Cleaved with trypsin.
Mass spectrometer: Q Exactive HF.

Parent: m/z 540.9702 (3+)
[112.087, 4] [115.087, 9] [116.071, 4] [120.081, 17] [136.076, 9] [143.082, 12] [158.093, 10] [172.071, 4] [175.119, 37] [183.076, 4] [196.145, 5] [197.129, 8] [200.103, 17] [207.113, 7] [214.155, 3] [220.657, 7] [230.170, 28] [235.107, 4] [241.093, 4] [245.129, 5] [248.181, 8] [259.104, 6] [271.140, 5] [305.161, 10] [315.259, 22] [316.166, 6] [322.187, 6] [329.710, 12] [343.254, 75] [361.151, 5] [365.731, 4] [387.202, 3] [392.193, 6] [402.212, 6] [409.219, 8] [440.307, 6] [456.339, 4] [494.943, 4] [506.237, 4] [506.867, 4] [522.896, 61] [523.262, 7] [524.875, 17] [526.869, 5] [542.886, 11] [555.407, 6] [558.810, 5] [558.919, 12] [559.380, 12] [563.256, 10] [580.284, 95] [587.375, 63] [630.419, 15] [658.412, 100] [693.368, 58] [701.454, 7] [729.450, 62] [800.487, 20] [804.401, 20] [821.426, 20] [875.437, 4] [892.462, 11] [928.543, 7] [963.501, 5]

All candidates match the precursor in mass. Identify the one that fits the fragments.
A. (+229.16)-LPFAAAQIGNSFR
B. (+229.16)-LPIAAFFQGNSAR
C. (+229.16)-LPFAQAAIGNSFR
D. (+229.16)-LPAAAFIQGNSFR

The answer is A, (+229.16)-LPFAAAQIGNSFR. Tally of matched b and y ions: 16 for A, 3 for B, 12 for C and 9 for D.

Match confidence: 0.99
Peak assignments: 175.119 -> y1; 322.187 -> y2; 409.219 -> y3; 523.262 -> y4; 580.284 -> y5; 693.368 -> y6; 821.426 -> y7; 892.462 -> y8; 963.501 -> y9; 343.254 -> b1; 440.307 -> b2; 587.375 -> b3; 658.412 -> b4; 729.450 -> b5; 800.487 -> b6; 928.543 -> b7; 158.093 -> y1-NH3; 305.161 -> y2-NH3; 392.193 -> y3-NH3; 506.237 -> y4-NH3; 563.256 -> y5-NH3; 804.401 -> y7-NH3; 402.212 -> y7-H2O++; 875.437 -> y8-NH3; 315.259 -> a1; 559.380 -> a3; 630.419 -> a4; 701.454 -> a5; 115.087 -> int. AA-CO; 143.082 -> int. AA; 172.071 -> int. GN; 200.103 -> int. AQ; 207.113 -> int. SF-CO; 235.107 -> int. SF; 241.093 -> int. GNS-H2O; 245.129 -> int. PF; 259.104 -> int. GNS; 271.140 -> int. AAQ; 316.166 -> int. PFA; 387.202 -> int. PFAA; 112.087 -> Imm-R-NH3; 120.081 -> Imm-F; 230.170 -> cleaved tag